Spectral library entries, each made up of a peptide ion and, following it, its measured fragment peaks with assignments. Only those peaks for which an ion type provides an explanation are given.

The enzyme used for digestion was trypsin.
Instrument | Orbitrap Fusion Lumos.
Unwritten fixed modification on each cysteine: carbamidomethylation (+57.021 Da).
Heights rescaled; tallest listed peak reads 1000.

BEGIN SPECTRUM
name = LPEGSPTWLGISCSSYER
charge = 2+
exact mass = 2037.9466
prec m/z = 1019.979
	[159.091:52] [W immonium]
	[171.113:28] [LG internal]
	[175.119:104] [y1]
	[183.149:114] [a2]
	[199.107:109] [PT internal]
	[211.144:109] [b2]
	[227.102:165] [PE internal]
	[284.123:147] [PEG internal]
	[322.176:32] [b3-18]
	[340.187:59] [b3]
	[343.160:67] [GSPT internal]
	[367.175:61] [PTW-18 internal]
	[371.156:218] [PEGS internal]
	[385.186:73] [PTW internal]
	[397.209:36] [b4]
	[456.245:99] [a5]
	[466.228:100] [b5-18]
	[470.275:25] [WLGI internal]
	[484.239:83] [b5]
	[498.271:31] [PTWL internal]
	[554.254:25] [y4]
	[569.254:26] [PEGSPT internal]
	[641.285:50] [y5]
	[778.357:37] [y13^2]
	[801.320:87] [y6]
	[840.423:47] [a8]
	[850.408:34] [b8-18]
	[868.421:49] [b8]
	[888.350:416] [y7]
	[954.433:24] [y17-18^2]
	[1001.435:96] [y8]
	[1040.445:24] [y9-18]
	[1041.429:32] [y9-17]
	[1058.455:1000] [y9]
	[1171.538:530] [y10]
	[1357.619:283] [y11]
	[1458.673:92] [y12]
	[1537.705:39] [y13-18]
	[1555.716:723] [y13]
	[1642.748:88] [y14]
	[1699.766:145] [y15]
	[1828.821:56] [y16]
	[1925.874:113] [y17]
END SPECTRUM
Certainty: 99%

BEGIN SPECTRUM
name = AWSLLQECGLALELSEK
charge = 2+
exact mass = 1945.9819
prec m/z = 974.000
	[101.071:79] [Q immonium]
	[129.102:154] [y1-18]
	[130.086:110] [y1-17]
	[133.043:73] [C(cam) immonium]
	[147.113:230] [y1]
	[159.091:286] [W immonium]
	[173.128:150] [SL-28 internal]
	[201.123:237] [SL internal]
	[230.129:341] [a2]
	[242.149:207] [LQ internal]
	[243.133:101] [LE internal]
	[258.123:888] [b2]
	[276.158:98] [y2]
	[314.207:231] [SLL internal]
	[327.145:1000] [b3-18]
	[331.144:121] [CGL internal]
	[345.155:657] [b3]
	[355.233:80] [LLQ internal]
	[363.187:649] [y3]
	[427.255:96] [LALE internal]
	[430.246:92] [a4]
	[440.228:534] [b4-18]
	[458.243:147] [b4]
	[460.182:74] [ECGL internal]
	[476.273:609] [y4]
	[531.223:126] [LQEC internal]
	[571.315:115] [b5]
	[605.315:546] [y5]
	[718.399:582] [y6]
	[789.432:608] [y7]
	[959.544:351] [y9]
	[1119.566:667] [y10]
	[1230.600:156] [y11-18]
	[1248.601:322] [y11]
	[1359.661:354] [y12-17]
	[1376.656:165] [y12]
	[1489.751:149] [y13]
END SPECTRUM
Certainty: 99%

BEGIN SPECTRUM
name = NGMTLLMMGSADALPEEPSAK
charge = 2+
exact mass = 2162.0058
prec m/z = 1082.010
	[104.053:44] [M immonium]
	[172.072:71] [b2]
	[215.139:35] [TL internal]
	[218.150:45] [y2]
	[227.102:51] [PE internal]
	[238.119:28] [PSA-18 internal]
	[256.129:35] [PSA internal]
	[272.107:37] [GMT-18 internal]
	[290.117:32] [GMT internal]
	[303.112:136] [b3]
	[305.182:51] [y3]
	[328.223:31] [TLL internal]
	[356.145:175] [PEE internal]
	[384.225:66] [y4-18]
	[386.149:134] [b4-18]
	[387.133:62] [b4-17]
	[402.235:646] [y4]
	[404.159:89] [b4]
	[499.231:78] [b5-18]
	[500.223:95] [b5-17]
	[513.267:121] [y5-18]
	[517.246:56] [b5]
	[531.278:124] [y5]
	[540.226:30] [PEEPS internal]
	[611.266:52] [PEEPSA internal]
	[739.366:67] [y7-18]
	[757.373:1000] [y7]
	[870.461:91] [y8]
	[941.493:83] [y9]
	[1056.522:50] [y10]
	[1127.557:40] [y11]
	[1214.591:39] [y12]
	[1271.610:133] [y13]
	[1402.650:71] [y14]
	[1533.696:58] [y15]
	[1646.774:25] [y16]
END SPECTRUM
Certainty: 99%

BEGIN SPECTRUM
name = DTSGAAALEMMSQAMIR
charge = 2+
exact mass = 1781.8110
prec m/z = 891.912
	[145.060:44] [SG internal]
	[175.119:237] [y1]
	[189.087:80] [a2]
	[199.071:72] [b2-18]
	[200.102:55] [QA internal]
	[216.098:130] [SQ internal]
	[217.082:102] [b2]
	[228.097:33] [TSG-18 internal]
	[246.107:26] [TSG internal]
	[269.124:33] [SQA-18 internal]
	[286.103:73] [b3-18]
	[287.135:96] [SQA internal]
	[288.202:91] [y2]
	[317.145:48] [TSGA internal]
	[343.123:131] [b4-18]
	[361.135:63] [b4]
	[404.177:40] [a5]
	[414.160:95] [b5-18]
	[419.242:94] [y3]
	[432.171:148] [b5]
	[485.198:129] [b6-18]
	[490.281:136] [y4]
	[503.208:166] [b6]
	[556.233:104] [b7-18]
	[574.246:181] [b7]
	[618.338:103] [y5]
	[669.320:51] [b8-18]
	[705.370:341] [y6]
	[816.373:45] [b9]
	[836.409:379] [y7]
	[967.450:725] [y8]
	[1078.476:93] [y9-18]
	[1096.491:1000] [y9]
	[1191.562:27] [y10-18]
	[1209.575:895] [y10]
	[1262.603:30] [y11-18]
	[1280.613:838] [y11]
	[1351.650:558] [y12]
	[1422.684:77] [y13]
	[1479.712:69] [y14]
	[1566.740:29] [y15]
END SPECTRUM
Certainty: 99%